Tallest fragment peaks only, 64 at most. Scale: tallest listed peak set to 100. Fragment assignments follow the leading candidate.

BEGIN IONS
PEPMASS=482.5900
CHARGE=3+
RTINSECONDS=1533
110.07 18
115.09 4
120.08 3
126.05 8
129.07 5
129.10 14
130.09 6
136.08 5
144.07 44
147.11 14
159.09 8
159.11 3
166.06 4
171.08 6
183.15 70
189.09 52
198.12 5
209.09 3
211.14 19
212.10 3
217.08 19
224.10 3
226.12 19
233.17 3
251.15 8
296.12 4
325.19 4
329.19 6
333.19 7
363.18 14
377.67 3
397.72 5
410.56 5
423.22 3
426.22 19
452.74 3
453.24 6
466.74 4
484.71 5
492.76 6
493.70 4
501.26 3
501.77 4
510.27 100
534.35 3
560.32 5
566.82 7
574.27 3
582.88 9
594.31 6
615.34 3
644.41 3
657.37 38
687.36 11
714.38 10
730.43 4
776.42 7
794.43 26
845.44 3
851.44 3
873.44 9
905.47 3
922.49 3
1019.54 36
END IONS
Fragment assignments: 147.11 (y1), 333.19 (y2), 560.32 (y4), 657.37 (y5), 329.19 (y5++), 794.43 (y6), 397.72 (y6++), 922.49 (y7), 1019.54 (y8), 510.27 (y8++), 566.82 (y9++), 410.56 (y10+++), 217.08 (b2), 129.10 (y1-H2O), 130.09 (y1-NH3), 453.24 (y7-NH3++), 296.12 (b3-H2O), 189.09 (a2), 183.15 (int. PI-CO), 198.12 (int. PQ-CO), 211.14 (int. PI), 212.10 (int. PN), 226.12 (int. PQ), 325.19 (int. PNL), 363.18 (int. PQH), 687.36 (int. PQHPNL), 110.07 (imm. H), 159.09 (imm. W)
Candidate peptides: {"DTPIPQHPNLWK": "99%"}
Formula: C67H100N18O18; Theoretical neutral mass: 1444.7463 Da; Mass error: +1.3 ppm; Intensity explained: 71%; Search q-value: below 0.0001; Protein match: Transketolase central region (Amuc_0886, B2UQI4); Residues: 294-305; Neutral mass: 1444.748 Da; Residues the ladder does not order: D1-T2, N9-L10

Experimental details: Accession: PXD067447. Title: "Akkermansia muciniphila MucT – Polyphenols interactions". Species of origin: Akkermansia muciniphila ATCC BAA-835. Recorded for this sample: strain: MucT (ATCC BAA-835); material: cells; medium: basal medium; treatment: vehicle control; time: 12 h. Cleaved with trypsin. Mass spectrometer Orbitrap Exploris 480, fragmentation HCD.